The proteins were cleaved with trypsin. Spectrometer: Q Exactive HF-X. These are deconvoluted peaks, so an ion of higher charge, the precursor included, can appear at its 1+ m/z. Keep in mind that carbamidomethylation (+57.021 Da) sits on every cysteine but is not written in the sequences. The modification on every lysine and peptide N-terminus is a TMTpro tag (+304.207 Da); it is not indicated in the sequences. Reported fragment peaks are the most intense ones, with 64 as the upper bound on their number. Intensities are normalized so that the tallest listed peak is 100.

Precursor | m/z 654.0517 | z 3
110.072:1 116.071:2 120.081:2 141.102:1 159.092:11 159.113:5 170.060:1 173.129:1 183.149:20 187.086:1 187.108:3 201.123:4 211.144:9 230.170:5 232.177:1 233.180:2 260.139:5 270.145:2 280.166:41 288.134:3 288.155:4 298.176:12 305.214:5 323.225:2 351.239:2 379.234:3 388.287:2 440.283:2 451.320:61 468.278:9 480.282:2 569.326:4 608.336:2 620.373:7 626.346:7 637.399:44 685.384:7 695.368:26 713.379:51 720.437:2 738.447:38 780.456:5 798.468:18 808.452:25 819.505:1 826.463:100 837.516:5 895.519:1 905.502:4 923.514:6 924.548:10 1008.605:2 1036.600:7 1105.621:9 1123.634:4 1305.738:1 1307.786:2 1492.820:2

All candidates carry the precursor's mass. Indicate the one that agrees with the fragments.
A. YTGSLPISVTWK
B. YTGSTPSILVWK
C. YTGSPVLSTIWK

A. Tally of matched b and y ions: 13 for A, 6 for B and 6 for C.

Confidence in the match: 99%
Peaks accounted for: 159.09 = immonium W, 159.11 = internal SV-CO, 173.13 = internal SL-CO, 183.15 = internal LP-CO, 187.11 = internal SV, 201.12 = internal SL, 211.14 = internal LP, 260.14 = internal TW-CO, 270.15 = internal SVT-H2O, 280.17 = internal SLP-H2O, 288.13 = internal TW, 288.16 = internal SVT, 298.18 = internal SLP, 305.21 = tag ion, 440.28 = a1, 451.32 = y1, 468.28 = b1, 569.33 = b2, 608.34 = b3-H2O, 620.37 = y2-NH3, 626.35 = b3, 637.40 = y2, 685.38 = a4, 695.37 = b4-H2O, 713.38 = b4, 720.44 = y3-H2O, 738.45 = y3, 798.47 = a5, 808.45 = b5-H2O, 819.51 = y4-H2O, 826.46 = b5, 837.52 = y4, 895.52 = a6, 905.50 = b6-H2O, 923.51 = b6, 924.55 = y5, 1008.61 = a7, 1036.60 = b7, 1105.62 = b8-H2O, 1123.63 = b8, 1305.74 = b10-H2O